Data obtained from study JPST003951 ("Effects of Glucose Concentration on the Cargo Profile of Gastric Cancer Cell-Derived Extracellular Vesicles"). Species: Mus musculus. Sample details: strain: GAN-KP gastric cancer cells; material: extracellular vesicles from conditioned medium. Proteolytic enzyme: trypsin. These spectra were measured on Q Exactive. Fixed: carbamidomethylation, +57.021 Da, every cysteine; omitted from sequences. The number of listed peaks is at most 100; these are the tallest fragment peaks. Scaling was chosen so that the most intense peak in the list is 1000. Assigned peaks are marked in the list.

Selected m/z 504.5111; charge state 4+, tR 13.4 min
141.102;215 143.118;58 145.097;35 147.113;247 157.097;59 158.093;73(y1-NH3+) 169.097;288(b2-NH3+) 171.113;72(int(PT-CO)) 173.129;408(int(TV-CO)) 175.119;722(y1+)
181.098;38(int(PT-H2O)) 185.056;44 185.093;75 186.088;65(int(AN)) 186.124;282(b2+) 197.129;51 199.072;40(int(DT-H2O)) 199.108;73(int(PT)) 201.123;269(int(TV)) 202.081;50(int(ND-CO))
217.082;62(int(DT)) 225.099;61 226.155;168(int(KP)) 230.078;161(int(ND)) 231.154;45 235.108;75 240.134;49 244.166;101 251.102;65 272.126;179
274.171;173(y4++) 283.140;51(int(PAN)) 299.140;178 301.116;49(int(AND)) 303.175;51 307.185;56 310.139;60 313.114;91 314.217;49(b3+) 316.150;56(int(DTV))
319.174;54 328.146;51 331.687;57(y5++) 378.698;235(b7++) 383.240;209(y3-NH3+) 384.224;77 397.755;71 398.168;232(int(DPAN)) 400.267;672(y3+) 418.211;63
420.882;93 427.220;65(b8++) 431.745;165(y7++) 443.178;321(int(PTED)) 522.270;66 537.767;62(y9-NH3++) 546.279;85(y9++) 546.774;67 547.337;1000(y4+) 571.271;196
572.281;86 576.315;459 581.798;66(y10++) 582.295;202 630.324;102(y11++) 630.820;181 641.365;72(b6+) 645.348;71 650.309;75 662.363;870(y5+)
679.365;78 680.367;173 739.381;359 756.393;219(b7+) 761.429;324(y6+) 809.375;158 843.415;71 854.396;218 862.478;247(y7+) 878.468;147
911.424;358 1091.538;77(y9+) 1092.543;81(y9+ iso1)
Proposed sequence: GKKPTEDPANDTVDFPKR, 99%
PTMs: none | Elemental formula: C87H139N25O30 | Monoisotopic mass: 2014.0120 Da | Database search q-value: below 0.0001 | Measured neutral mass: 2014.015 Da | Order not fixed by the main ion series: G1-K2, P4-E6, N10-D11, P16-K17